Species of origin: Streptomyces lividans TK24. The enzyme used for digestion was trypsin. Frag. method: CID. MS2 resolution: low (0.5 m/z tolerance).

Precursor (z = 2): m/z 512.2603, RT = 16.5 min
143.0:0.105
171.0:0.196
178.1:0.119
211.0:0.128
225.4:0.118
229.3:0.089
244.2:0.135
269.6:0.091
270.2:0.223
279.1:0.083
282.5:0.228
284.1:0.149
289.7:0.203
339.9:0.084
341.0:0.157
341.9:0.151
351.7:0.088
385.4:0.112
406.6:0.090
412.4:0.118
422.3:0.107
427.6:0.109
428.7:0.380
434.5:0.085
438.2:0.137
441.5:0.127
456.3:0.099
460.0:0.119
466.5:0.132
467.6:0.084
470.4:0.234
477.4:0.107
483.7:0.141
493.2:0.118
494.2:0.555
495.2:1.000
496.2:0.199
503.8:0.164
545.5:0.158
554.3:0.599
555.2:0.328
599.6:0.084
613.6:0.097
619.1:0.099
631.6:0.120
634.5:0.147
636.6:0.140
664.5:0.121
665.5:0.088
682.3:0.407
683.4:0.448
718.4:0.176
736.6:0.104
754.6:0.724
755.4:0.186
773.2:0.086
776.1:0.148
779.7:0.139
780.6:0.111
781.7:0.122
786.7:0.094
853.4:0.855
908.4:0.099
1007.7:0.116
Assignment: AVVAESYER (0.98)
Modified residues: none
Chemical formula: C44H70N12O16
Precursor error: +2.7 ppm
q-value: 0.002
Organism: Streptomyces lividans
Stretches of unproven order: A1-V2, S6-R9
Annotation:
mz,ion
554.3,y(4)
683.4,y(5)
754.6,y(6)
853.4,y(7)
171.0,b(2)
270.2,b(3)
470.4,b(5)
755.4,y(6) iso1